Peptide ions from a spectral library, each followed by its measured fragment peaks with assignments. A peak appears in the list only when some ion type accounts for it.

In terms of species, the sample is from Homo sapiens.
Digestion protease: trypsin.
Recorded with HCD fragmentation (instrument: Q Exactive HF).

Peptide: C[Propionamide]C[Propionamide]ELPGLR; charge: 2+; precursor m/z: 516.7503
84.045	241	E-18 immonium
86.097	999	L/I immonium
102.055	290	E immonium
147.059	250	a1
175.119	264	y1
442.277	373	y4
555.361	153	y5
684.405	237	y6
Match confidence: very likely

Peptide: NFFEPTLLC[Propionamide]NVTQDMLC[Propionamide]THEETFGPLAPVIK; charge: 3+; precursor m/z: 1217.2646
260.197	160	y2
262.119	692	b2
277.119	337	internal FE
294.183	164	internal PTL-18
312.193	229	internal PTL
392.163	118	b3-17
409.188	974	b3
425.276	162	internal PTLL
456.319	999	y4
527.358	224	y5
538.232	213	b4
737.495	198	y7
794.517	327	y8
1042.625	131	y10
1151.064	214	y20(2+)
1257.607	143	y22(2+)
1300.713	173	y12
1344.647	400	y23(2+)
1401.195	192	y24(2+)
1437.759	150	y13
1438.764	161	y13 13C
1538.812	163	y14
1556.786	400	y27(2+)
1557.288	918	y27(2+) 13C
1695.840	156	y15-17
1712.902	205	y15
2072.007	143	y18
Match confidence: near certain